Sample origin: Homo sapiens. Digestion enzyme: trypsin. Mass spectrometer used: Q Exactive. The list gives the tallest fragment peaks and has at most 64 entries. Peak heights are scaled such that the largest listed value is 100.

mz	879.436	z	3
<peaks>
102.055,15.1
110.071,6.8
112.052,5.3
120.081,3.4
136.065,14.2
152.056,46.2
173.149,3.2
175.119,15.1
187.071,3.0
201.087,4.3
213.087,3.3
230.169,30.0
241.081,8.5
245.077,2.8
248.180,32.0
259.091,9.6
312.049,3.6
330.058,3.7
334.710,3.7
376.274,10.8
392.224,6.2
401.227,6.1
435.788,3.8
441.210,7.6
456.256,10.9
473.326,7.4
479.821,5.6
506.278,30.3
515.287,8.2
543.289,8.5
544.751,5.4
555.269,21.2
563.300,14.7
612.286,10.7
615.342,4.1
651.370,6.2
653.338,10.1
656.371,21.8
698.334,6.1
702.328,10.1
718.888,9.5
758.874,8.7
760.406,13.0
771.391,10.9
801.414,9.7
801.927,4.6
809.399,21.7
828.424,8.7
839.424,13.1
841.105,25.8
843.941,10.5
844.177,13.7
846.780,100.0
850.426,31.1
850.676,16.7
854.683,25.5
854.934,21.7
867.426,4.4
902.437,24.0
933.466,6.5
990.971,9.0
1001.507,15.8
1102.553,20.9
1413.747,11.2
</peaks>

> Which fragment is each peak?
y1 175.119 | y4 456.256 | y5 543.289 | y6 656.371 | y7 771.391 | y8 902.437 | y9 1001.507 | y10 1102.553 | y13 1413.747 | b5++ 441.210 | b7++ 555.269 | b8++ 612.286 | b14++ 933.466 | b15++ 990.971 | b4-H3PO4++ 334.710 | b5-H3PO4++ 392.224 | b7-H3PO4++ 506.278 | b8-H3PO4++ 563.300 | b10-H2O++ 702.328 | b11-H3PO4++ 718.888 | b11-H2O++ 758.874 | b12-H2O++ 809.399 | precursor-H3PO4+++ 846.780 | whole tag 230.169

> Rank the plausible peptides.
(tmt)-RRGS(ph)DIDNPTLTVMDISPPSR
Conf.: secure

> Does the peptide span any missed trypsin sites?
Yes, 2: after R1 and R2.

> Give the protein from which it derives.
Mitogen-activated protein kinase kinase kinase 2 (MAP3K2, Q9Y2U5), residues 328 to 348.

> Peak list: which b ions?
b5, b7, b8, b14 and b15.

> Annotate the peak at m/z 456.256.
At m/z 456.256 the ion is y4, which denotes the last 4 residues (PPSR), charge 1+.